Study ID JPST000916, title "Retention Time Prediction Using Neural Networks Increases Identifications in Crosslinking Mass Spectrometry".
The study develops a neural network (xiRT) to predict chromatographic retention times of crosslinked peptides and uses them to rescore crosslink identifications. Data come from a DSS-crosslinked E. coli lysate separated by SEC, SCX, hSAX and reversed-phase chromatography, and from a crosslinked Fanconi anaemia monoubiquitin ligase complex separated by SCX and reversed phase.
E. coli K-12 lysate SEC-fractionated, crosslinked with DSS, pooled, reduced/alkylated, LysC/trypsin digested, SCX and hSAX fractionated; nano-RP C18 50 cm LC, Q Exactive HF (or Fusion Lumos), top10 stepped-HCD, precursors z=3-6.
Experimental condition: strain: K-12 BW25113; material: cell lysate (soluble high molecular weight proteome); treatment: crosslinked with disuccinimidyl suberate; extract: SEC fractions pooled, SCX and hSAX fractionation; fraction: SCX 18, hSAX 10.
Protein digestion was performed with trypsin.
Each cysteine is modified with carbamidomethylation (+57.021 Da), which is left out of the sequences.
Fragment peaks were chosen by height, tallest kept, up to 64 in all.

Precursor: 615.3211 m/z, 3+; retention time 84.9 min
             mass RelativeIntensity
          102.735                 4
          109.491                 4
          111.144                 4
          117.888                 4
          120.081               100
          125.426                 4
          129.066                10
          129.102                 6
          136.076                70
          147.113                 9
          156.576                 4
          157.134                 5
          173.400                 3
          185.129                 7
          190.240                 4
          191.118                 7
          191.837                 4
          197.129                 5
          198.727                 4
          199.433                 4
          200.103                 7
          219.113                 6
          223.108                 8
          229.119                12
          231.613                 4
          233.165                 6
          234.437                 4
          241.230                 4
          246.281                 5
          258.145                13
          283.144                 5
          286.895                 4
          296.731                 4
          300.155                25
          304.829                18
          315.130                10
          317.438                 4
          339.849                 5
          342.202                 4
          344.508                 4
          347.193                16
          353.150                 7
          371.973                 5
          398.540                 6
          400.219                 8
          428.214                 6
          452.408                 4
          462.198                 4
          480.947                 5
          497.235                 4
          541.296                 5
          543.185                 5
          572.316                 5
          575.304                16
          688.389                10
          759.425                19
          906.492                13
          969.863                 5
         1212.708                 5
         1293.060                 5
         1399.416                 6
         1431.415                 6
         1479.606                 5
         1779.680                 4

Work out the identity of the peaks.
F immonium 120.081
b2 129.066
y1-H2O 129.102
Y immonium 136.076
y1 147.113
int. AL-CO 157.134
int. AL 185.129
int. FA-CO 191.118
b3 200.103
int. FA 219.113
int. DL 229.119
y2-H2O 258.145
int. ADL 300.155
b4 315.130
int. DLI 342.202
y3 347.193
a5 400.219
b5 428.214
b6 541.296
y5 575.304
y6 688.389
y7 759.425
y8 906.492

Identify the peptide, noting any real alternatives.
AGADLIFSYFALDLAEK
Conf.: 99%
Also possible: none

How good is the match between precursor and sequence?
A theoretical m/z of 615.3207 puts the error at +0.6 ppm.

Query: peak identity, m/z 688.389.
The ion observed at m/z 688.389 is y6. It represents the last 6 residues (LDLAEK), charge 1+.

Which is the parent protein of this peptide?
Delta-aminolevulinic acid dehydratase (hemB, P0ACB2), residues 304 to 320.